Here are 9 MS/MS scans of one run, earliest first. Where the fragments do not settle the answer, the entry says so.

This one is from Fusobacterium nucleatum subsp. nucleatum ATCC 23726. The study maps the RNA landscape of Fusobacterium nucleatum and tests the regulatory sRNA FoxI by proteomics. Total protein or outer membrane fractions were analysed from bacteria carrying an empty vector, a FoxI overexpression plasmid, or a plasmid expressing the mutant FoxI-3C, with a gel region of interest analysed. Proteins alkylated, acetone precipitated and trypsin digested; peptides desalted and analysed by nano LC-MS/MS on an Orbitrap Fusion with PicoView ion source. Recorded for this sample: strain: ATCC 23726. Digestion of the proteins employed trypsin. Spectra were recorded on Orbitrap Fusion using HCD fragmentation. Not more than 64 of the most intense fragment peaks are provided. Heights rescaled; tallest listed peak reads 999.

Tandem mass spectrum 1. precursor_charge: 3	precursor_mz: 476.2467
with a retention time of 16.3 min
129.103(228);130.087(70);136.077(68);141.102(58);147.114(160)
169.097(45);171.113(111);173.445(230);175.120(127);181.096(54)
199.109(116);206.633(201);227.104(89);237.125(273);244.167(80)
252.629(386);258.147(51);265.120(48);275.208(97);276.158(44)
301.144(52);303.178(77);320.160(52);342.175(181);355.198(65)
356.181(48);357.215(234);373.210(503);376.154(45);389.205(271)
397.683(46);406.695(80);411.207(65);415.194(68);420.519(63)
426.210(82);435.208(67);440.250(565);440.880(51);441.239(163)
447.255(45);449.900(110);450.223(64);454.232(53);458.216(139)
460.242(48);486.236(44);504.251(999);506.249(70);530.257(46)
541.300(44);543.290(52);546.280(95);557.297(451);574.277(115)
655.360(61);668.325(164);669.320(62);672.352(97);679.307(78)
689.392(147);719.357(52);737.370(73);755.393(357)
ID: KEVM[Oxidation]PAPTP[Oxidation]APEK (confidence 40%); KEVM[Oxidation]PAPTPAP[Oxidation]EK (confidence 20%); other (confidence 40%)
Positional isomers that this scan does not fully resolve.
Measured neutral mass: 1425.718 Da
Ion assignments (best match):
- 129.103: y1-H2O
- 130.087: y1-NH3
- 141.102: PA-CO internal
- 147.114: y1
- 169.097: PA internal
- 171.113: PT-CO internal
- 181.096: PT-H2O internal
- 199.109: PT internal
- 227.104: PE internal
- 252.629: b4++
- 258.147: b2
- 276.158: y2
- 355.198: y3-H2O
- 356.181: y3-NH3
- 357.215: b3
- 373.210: y3
- 376.154: EVM[Oxidation] internal
- 440.250: b4-CH4SO
- 486.236: b4-H2O
- 504.251: b4
- 557.297: y5
- 755.393: y7

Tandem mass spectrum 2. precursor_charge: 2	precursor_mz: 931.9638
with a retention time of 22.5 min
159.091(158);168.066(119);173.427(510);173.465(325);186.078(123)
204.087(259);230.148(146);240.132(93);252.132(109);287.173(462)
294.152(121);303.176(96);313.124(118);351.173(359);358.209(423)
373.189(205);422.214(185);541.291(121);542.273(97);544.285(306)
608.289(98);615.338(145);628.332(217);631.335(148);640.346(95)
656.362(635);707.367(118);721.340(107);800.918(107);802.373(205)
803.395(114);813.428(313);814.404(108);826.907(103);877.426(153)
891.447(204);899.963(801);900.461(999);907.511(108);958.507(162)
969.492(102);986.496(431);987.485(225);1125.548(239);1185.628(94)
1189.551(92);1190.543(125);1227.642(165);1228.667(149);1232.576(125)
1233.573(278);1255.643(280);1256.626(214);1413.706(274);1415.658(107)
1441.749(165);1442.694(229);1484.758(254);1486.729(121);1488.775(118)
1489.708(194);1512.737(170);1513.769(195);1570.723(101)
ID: AKNWRW[Oxidation]QPTAWAGM[Oxidation]K (confidence 50%); other (confidence 50%)
Measured neutral mass: 1861.913 Da
Ion assignments:
- 159.091: imm W
- 287.173: y3-CH4SO
- 294.152: y2
- 351.173: y3
- 358.209: y4-CH4SO
- 422.214: y4
- 542.273: b8++
- 608.289: y5
- 628.332: b10++
- 656.362: b5
- 813.428: y8-CH4SO
- 877.426: y8
- 899.963: prec-CH4SO++
- 900.461: prec-CH4SO++ M+1
- 958.507: a7
- 986.496: b7
- 987.485: y9-H2O
- 1189.551: y10-H2O
- 1190.543: y10-NH3
- 1227.642: a10
- 1255.643: b10
- 1484.758: a12
- 1512.737: b12

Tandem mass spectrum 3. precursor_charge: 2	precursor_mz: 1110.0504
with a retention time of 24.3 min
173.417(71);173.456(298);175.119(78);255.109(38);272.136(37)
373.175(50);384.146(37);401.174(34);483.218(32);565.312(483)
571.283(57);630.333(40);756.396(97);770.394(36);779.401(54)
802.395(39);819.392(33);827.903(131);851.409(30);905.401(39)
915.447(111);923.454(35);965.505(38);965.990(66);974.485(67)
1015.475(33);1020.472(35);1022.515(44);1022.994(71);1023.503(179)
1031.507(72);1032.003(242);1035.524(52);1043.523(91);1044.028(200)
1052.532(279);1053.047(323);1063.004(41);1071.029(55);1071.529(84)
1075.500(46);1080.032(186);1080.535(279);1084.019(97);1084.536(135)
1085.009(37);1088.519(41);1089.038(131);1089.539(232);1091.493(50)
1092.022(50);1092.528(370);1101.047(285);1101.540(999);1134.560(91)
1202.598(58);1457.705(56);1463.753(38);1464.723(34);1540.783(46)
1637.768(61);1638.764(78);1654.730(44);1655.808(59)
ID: DREVAPAW[Trp->Kynurenin]RPNGSVDVQYR (confidence 85%); other (confidence 15%)
Mods: oxidation to kynurenine on W8 | Species: Fusobacterium nucleatum | Measured neutral mass: 2218.086 Da
Ion assignments:
- 175.119: y1
- 255.109: b2-NH3
- 272.136: b2
- 384.146: b3-NH3
- 401.174: b3
- 483.218: b4-NH3
- 565.312: y4
- 571.283: b5
- 770.394: b14++
- 779.401: y6
- 819.392: b15-NH3++
- 827.903: b15++
- 923.454: y8
- 965.990: y17-NH3++
- 974.485: y17++
- 1020.472: y9-NH3
- 1022.994: b18++
- 1043.523: y18-H2O++
- 1044.028: y18-NH3++
- 1052.532: y18++
- 1101.047: prec-H2O++
- 1101.540: prec-NH3++
- 1134.560: y10
- 1637.768: b15-NH3
- 1638.764: b15-NH3 M+1

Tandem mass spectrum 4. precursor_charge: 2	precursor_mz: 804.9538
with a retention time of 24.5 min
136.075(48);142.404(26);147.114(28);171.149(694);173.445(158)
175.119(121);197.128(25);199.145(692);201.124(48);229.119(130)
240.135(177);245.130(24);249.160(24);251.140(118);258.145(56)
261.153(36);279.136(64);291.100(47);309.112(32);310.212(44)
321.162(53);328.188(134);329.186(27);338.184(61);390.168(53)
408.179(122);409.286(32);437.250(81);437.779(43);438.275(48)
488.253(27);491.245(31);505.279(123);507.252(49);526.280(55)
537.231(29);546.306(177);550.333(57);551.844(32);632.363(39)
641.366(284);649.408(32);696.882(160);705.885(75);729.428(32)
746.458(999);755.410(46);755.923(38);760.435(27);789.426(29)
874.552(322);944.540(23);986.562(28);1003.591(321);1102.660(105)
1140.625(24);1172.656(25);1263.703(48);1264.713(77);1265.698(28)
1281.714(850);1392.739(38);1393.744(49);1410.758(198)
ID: no peptide assigned
Measured neutral mass: 1607.893 Da

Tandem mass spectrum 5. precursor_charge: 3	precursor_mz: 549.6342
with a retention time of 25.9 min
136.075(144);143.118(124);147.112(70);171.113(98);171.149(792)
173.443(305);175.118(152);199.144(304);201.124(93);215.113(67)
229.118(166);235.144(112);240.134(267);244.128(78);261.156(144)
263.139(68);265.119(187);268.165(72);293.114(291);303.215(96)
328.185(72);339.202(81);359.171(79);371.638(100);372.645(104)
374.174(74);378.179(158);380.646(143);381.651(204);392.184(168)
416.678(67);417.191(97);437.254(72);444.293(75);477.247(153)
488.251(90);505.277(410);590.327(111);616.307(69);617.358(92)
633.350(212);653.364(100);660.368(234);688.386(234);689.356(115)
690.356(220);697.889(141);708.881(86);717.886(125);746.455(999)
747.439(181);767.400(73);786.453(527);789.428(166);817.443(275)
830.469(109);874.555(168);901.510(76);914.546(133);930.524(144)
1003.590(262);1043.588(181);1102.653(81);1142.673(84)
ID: [Delta:H(2)C(2)]-LQAYVTQAINTDKR (confidence 35%); other (confidence 65%)
Measured neutral mass: 1645.881 Da
Ion assignments:
- 136.075: imm Y
- 175.118: y1
- 268.165: b2
- 303.215: y2
- 339.202: b3
- 616.307: y5-NH3
- 690.356: y12++
- 817.443: y7

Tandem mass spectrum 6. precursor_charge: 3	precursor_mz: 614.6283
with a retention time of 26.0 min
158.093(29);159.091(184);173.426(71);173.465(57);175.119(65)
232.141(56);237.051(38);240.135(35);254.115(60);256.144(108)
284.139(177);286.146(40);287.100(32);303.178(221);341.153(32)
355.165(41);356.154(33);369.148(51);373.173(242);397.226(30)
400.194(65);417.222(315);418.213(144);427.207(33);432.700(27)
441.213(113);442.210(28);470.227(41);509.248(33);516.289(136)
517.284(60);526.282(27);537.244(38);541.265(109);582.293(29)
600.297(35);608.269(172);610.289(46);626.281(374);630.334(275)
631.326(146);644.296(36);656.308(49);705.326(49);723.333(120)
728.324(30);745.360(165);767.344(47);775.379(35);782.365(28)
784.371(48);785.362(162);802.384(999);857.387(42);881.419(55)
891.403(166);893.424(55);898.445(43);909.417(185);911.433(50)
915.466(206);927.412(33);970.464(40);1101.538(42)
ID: unidentified
Measured neutral mass: 1840.863 Da

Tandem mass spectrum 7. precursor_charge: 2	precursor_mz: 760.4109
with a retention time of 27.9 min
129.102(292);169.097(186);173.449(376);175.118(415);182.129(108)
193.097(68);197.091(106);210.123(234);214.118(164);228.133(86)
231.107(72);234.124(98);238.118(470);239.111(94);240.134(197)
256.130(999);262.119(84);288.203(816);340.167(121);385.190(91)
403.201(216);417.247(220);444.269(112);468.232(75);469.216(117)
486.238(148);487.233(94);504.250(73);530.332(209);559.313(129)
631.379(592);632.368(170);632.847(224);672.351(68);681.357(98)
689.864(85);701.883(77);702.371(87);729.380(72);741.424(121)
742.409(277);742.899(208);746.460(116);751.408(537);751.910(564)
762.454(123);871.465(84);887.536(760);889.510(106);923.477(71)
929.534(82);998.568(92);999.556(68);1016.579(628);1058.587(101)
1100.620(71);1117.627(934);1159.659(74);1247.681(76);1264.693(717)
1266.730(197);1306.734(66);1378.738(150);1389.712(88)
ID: [Acetyl]-VNFTEKQTLEIR (confidence 90%)
Mods: acetylation on the N-terminus | Species: Fusobacterium nucleatum | Measured neutral mass: 1518.807 Da
Ion assignments:
- 175.118: y1
- 228.133: a2
- 234.124: NF-CO internal
- 238.118: b2-H2O
- 256.130: b2
- 262.119: NF internal
- 288.203: y2
- 385.190: b3-H2O
- 403.201: b3
- 417.247: y3
- 444.269: y7++
- 486.238: b4-H2O
- 487.233: b8-NH3++
- 504.250: b4
- 530.332: y4
- 559.313: y9++
- 631.379: y5
- 632.847: y10++
- 681.357: y11-NH3++
- 689.864: y11++
- 741.424: y6-H2O
- 742.409: y6-NH3
- 751.408: prec-H2O++
- 751.910: prec-NH3++
- 887.536: y7
- 998.568: y8-H2O
- 999.556: y8-NH3
- 1016.579: y8
- 1117.627: y9
- 1247.681: y10-NH3
- 1264.693: y10
- 1378.738: y11

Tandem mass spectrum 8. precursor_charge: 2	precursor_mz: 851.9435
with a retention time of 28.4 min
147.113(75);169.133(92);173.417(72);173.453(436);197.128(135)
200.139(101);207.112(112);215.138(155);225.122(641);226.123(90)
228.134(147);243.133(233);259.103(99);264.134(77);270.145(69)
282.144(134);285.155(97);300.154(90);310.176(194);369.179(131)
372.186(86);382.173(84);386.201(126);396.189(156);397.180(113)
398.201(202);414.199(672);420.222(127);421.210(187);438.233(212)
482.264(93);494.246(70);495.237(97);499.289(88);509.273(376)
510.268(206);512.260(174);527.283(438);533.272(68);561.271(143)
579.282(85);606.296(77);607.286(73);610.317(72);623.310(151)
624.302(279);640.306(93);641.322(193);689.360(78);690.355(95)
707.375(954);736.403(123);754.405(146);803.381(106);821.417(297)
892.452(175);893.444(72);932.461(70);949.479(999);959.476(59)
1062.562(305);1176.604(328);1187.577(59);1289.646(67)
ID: [Acetyl]-LSGNLNIGANPTAQYK (confidence 85%); other (confidence 15%)
Mods: acetylation on the N-terminus | Species: Fusobacterium nucleatum | Measured neutral mass: 1701.872 Da
Ion assignments:
- 147.113: y1
- 200.139: NL-CO internal
- 215.138: a2
- 225.122: b2-H2O
- 228.134: NL internal
- 243.133: b2
- 259.103: SGN internal
- 270.145: PTA internal
- 282.144: b3-H2O
- 285.155: GNL internal
- 300.154: b3
- 310.176: y2
- 372.186: SGNL internal
- 386.201: a4
- 396.189: b4-H2O
- 398.201: PTAQ internal
- 414.199: b4
- 420.222: y3-H2O
- 421.210: y3-NH3
- 438.233: y3
- 499.289: a5
- 509.273: y4
- 527.283: b5
- 561.271: PTAQY internal
- 610.317: y5
- 623.310: b6-H2O
- 624.302: b6-NH3
- 641.322: b6
- 689.360: y6-H2O
- 690.355: y6-NH3
- 707.375: y6
- 736.403: b7-H2O
- 754.405: b7
- 821.417: y7
- 892.452: y8
- 932.461: y9-NH3
- 949.479: y9
- 1062.562: y10
- 1176.604: y11

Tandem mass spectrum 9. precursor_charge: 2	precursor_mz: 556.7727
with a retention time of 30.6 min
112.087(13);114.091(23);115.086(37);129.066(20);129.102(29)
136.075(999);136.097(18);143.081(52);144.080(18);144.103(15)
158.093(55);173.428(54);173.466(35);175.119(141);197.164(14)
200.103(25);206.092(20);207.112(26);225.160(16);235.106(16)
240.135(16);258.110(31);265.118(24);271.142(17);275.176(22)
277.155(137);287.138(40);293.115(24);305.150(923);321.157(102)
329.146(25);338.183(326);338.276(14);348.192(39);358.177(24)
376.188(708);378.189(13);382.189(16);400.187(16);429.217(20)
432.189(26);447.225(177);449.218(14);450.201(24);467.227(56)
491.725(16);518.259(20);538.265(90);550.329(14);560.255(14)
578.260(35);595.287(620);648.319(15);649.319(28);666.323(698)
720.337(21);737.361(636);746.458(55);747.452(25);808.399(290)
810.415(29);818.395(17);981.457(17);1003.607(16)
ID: [Formyl]-LYAAAGAEYR (confidence 90%)
Mods: formylation on the N-terminus | Species: Fusobacterium nucleatum | Measured neutral mass: 1111.531 Da
Ion assignments:
- 112.087: imm R-NH3
- 114.091: a1
- 115.086: AA-CO internal
- 129.066: AG internal
- 136.075: imm Y
- 143.081: AA internal
- 158.093: y1-NH3
- 175.119: y1
- 200.103: AAG internal
- 258.110: GAE internal
- 265.118: EY-CO internal
- 271.142: AAAG internal
- 277.155: a2
- 287.138: b2-H2O
- 293.115: EY internal
- 305.150: b2
- 321.157: y2-NH3
- 329.146: AGAE internal
- 338.183: y2
- 348.192: a3
- 358.177: b3-H2O
- 376.188: b3
- 429.217: b4-H2O
- 447.225: b4
- 449.218: y3-H2O
- 450.201: y3-NH3
- 467.227: y3
- 518.259: b5
- 538.265: y4
- 578.260: y5-NH3
- 595.287: y5
- 648.319: y6-H2O
- 666.323: y6
- 720.337: y7-NH3
- 737.361: y7
- 808.399: y8